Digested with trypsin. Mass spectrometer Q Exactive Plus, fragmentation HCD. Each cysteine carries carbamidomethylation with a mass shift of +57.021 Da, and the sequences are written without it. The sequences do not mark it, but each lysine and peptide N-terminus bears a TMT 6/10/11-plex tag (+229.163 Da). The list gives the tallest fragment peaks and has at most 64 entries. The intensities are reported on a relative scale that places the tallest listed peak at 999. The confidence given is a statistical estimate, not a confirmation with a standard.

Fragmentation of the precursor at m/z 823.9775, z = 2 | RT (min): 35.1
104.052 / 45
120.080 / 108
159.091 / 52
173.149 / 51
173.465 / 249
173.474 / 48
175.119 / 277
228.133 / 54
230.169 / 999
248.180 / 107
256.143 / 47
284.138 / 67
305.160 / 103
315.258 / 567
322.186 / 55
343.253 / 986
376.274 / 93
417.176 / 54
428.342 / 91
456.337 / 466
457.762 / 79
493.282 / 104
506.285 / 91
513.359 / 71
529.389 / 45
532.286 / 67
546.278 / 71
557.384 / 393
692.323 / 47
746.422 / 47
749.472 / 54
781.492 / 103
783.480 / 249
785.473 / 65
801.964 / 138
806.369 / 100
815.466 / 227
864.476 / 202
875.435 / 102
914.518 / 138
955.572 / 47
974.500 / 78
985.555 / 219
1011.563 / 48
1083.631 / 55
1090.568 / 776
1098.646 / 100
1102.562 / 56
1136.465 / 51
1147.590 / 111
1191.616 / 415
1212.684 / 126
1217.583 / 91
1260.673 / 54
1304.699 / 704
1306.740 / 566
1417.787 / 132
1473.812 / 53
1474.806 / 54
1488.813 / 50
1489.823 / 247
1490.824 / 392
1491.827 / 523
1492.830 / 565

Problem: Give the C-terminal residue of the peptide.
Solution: Arginine [R].

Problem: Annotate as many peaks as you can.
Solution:
- y1+ +R, 175.119
- y2+ +F, 322.186
- y7+, 864.476
- y9+ +PE, 1090.568
- y10+ +T, 1191.616
- y11+ +I, 1304.699
- b1+ +I, 343.253
- b2+ +I, 456.337
- b3+ +T, 557.384
- b5+ +PE, 783.480
- b6+ +M, 914.518
- b7+ +A, 985.555
- b8+ +L, 1098.646
- b9+ +N, 1212.684
- y2-NH3+, 305.160
- y4-NH3+, 532.286
- a1+, 315.258
- a2+, 428.342
- a3+, 529.389
- prec-NH3++, 815.466
- internal LN, 228.133
- imm. M, 104.052
- imm. F, 120.080
- whole tag, 230.169

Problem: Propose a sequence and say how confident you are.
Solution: IITPEMALNIFR
How sure: 99%

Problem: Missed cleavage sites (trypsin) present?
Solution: Missed sites: 0.

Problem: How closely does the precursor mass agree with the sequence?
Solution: Calculated m/z 823.9787 implies an error of -1.5 ppm.

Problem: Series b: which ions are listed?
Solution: b1, b2, b3, b5, b6, b7, b8 and b9.